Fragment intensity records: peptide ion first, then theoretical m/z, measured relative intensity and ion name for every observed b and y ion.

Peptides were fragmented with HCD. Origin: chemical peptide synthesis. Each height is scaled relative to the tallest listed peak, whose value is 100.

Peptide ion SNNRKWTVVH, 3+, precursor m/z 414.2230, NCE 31
156.077 100 y1
202.082 9 b2
228.134 1 y4^2+
255.145 27 y2
300.664 1 b5^2+
321.174 1 y5^2+
354.214 7 y3
393.704 10 b6^2+
444.228 5 b7^2+
455.261 20 y4
463.272 3 y7^2+
472.226 4 b4
493.762 5 b8^2+
520.293 17 y8^2+
577.315 8 y9^2+
600.321 14 b5
641.341 4 y5

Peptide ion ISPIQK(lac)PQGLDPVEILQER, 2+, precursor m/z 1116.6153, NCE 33
175.119 8 y1
201.123 5 b2
298.176 7 b3
304.162 3 y2
411.260 6 b4
432.220 6 y3
511.287 1 b9^2+
539.319 22 b5
545.304 8 y4
658.388 9 y5
739.435 11 b6
747.402 6 y13^2+
787.431 5 y6
847.460 5 y14^2+
983.552 84 y8
1016.557 2 y17^2+
1098.579 11 y9
1211.663 3 y10
1268.684 13 y11
1396.743 3 y12
1493.796 100 y13
1693.912 11 y14
1821.970 3 y15

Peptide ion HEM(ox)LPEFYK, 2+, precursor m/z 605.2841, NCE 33
147.113 100 y1
267.109 100 b2
310.176 75 y2
312.644 7 b5^2+
342.174 4 y5^2+
377.165 8 b6^2+
414.144 26 b3
457.245 49 y3
527.228 76 b4
683.340 75 y5
753.324 80 b6
796.424 23 y6
900.392 53 b7
943.459 22 y7
1063.455 14 b8
1072.502 29 y8

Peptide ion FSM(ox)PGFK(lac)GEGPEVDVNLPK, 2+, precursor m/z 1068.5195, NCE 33
147.113 15 y1
235.108 5 b2
244.166 100 y2
357.250 9 y3
382.143 15 b3
471.293 19 y4
570.361 20 y5
683.286 5 b6
685.388 13 y6
784.456 9 y7
877.952 20 y16^2+
1010.552 11 y9
1067.573 33 y10
1196.616 5 y11
1253.637 57 y12
1453.753 15 y13
1600.822 7 y14
1657.843 6 y15
1754.896 13 y16

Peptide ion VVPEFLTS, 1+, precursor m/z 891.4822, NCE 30
199.144 6 b2
207.098 18 y2
467.250 11 y4
572.308 10 b5
596.293 4 y5
685.392 13 b6
693.345 100 y6
792.414 6 y7

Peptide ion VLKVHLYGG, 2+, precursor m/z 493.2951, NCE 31
133.061 13 y2
213.160 44 b2
296.124 37 y3
341.255 7 b3
345.737 15 b6^2+
387.219 25 y7^2+
409.208 6 y4
427.268 15 b7^2+
440.323 8 b4
443.761 50 y8^2+
455.779 7 b8^2+
546.267 25 y5
577.382 23 b5
645.336 22 y6
690.466 41 b6
773.430 100 y7
886.515 35 y8

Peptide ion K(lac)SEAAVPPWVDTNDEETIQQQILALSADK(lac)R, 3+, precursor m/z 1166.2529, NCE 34
175.119 32 y1
288.155 18 b2
375.235 100 y2
417.198 13 b3
488.235 18 b4
490.262 17 y3
559.272 24 b5
561.299 17 y4
648.331 75 y5
658.341 34 b6
761.415 50 y6
832.452 49 y7
945.536 67 y8
1058.620 31 y9
1186.679 21 y10
1314.738 18 y11
1420.209 21 y24^2+
1442.796 18 y12
1656.928 5 y14

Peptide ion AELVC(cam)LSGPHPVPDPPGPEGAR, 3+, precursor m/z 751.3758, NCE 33
175.119 2 y1
201.087 32 b2
303.178 3 y3
314.171 21 b3
342.177 3 y7^2+
390.704 10 y8^2+
413.239 3 b4
496.743 1 y10^2+
529.273 1 y5
546.278 1 y11^2+
573.270 1 b5
586.294 4 y6
663.333 1 y13^2+
683.347 6 y7
686.354 1 b6
711.860 1 y14^2+
740.371 2 y15^2+
780.400 100 y8
783.887 6 y16^2+
840.429 3 y17^2+
895.427 1 y9
920.444 14 y18^2+
969.978 7 y19^2+
992.480 5 y10
1039.504 1 b21^2+
1064.519 1 b10
1161.572 3 b11
1188.601 9 y12
1260.641 1 b12
1472.720 1 b14

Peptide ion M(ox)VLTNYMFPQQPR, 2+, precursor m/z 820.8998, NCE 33
175.119 59 y1
247.111 54 b2
272.172 48 y2
360.195 47 b3
625.342 100 y5
772.410 59 y6
903.451 79 y7
1066.514 44 y8
1180.557 49 y9
1281.604 79 y10
1369.628 12 b11
1394.688 40 y11

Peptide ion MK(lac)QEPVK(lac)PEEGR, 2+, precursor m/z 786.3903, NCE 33
175.119 5 y1
232.140 6 y2
332.164 36 b2
361.183 7 y3
460.222 17 b3
490.226 1 y4
492.261 5 y8^2+
587.278 46 y5
589.265 9 b4
785.386 1 b6
787.394 13 y6
886.463 3 y7
983.516 100 y8
985.502 3 b7
1112.558 28 y9
1240.617 32 y10
1440.733 1 y11

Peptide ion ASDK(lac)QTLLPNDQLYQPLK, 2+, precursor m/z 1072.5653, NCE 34
147.113 14 y1
159.076 4 b2
260.197 8 y2
274.103 2 b3
357.250 40 y3
474.219 15 b4
485.308 9 y4
602.278 8 b5
648.372 15 y5
703.326 13 b6
761.456 7 y6
816.410 8 b7
889.514 8 y7
894.444 3 b15^2+
1004.541 4 y8
1118.584 4 y9
1215.637 100 y10
1328.721 27 y11
1441.805 9 y12
1496.759 3 b13
1542.853 11 y13

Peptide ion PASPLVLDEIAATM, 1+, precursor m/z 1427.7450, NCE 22
466.266 5 b5
565.334 16 b6
678.419 17 b7
793.445 21 b8
922.488 38 b9
1035.572 76 b10
1106.609 67 b11
1172.623 11 y11
1177.646 100 b12
1278.694 67 b13

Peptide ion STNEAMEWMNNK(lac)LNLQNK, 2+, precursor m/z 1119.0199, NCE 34
147.113 62 y1
261.156 98 y2
303.130 29 b3
389.214 37 y3
432.173 40 b4
502.298 59 y4
503.210 30 b5
616.341 100 y5
729.425 51 y6
929.541 40 y7
1043.584 45 y8
1157.627 66 y9
1288.668 73 y10
1474.747 34 y11